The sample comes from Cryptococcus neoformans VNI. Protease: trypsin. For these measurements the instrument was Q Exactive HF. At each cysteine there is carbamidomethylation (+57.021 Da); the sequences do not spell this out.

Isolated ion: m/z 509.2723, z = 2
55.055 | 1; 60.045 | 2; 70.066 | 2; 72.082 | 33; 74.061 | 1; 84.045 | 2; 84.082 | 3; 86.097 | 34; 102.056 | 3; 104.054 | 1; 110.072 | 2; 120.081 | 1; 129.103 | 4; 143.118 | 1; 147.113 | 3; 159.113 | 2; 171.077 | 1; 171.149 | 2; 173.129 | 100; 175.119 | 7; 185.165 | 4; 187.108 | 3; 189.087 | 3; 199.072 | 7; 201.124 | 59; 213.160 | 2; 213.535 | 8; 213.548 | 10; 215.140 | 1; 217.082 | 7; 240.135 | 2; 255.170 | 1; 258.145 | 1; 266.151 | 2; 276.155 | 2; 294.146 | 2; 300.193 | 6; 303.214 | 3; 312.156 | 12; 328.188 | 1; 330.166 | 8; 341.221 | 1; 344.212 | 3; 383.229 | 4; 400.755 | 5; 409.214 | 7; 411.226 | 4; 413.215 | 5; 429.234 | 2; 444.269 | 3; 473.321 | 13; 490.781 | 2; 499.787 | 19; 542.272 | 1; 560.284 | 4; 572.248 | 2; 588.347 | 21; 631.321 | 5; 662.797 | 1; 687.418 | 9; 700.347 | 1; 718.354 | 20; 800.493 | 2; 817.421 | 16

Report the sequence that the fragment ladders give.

Precursor m/z = 509.2723, charge = 2+, neutral mass = 1016.530 Da.

y ions in order from the C-terminus, measured from water plus a proton (19.018):
y1 147.113: +128.095 = K
y2 276.155: +129.042 = E
y3 413.215: +137.060 = H
y4 560.284: +147.069 = F
y5 631.321: +71.037 = A
y6 718.354: +87.033 = S
y7 817.421: +99.067 = V
From the final y ion to the full peptide (MH+): 200.12 = a gap consistent with L/I + S, or T + V

Start at 1.007 (a proton) and follow the b series from the N-terminus:
b2 201.124: +200.117 = a gap consistent with L/I + S, or T + V
b3 300.193: +99.069 = V

Reading, N- to C-terminus: [gap 200.117]VSAFHEK (unresolved stretches are given as masses).

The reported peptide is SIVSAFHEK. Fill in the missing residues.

- SI: calculated 200.116, observed 200.117
Its calculated mass is 1016.529 Da, and the precursor gives 1016.530.

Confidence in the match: almost certain
Peaks accounted for: 60.045 (a1), 72.082 (imm(V)), 84.045 (imm(E-H2O)), 84.082 (imm(K-NH3)), 86.097 (imm(L/I)), 102.056 (imm(E)), 110.072 (imm(H)), 120.081 (imm(F)), 129.103 (y1-H2O), 147.113 (y1), 159.113 (internal VS-CO), 173.129 (a2), 185.165 (internal IV-CO), 187.108 (internal VS), 201.124 (b2), 213.160 (internal IV), 258.145 (y2-H2O), 276.155 (y2), 300.193 (b3), 409.214 (y7 2+), 413.215 (y3), 542.272 (y4-H2O), 560.284 (y4), 631.321 (y5), 700.347 (y6-H2O), 718.354 (y6), 817.421 (y7)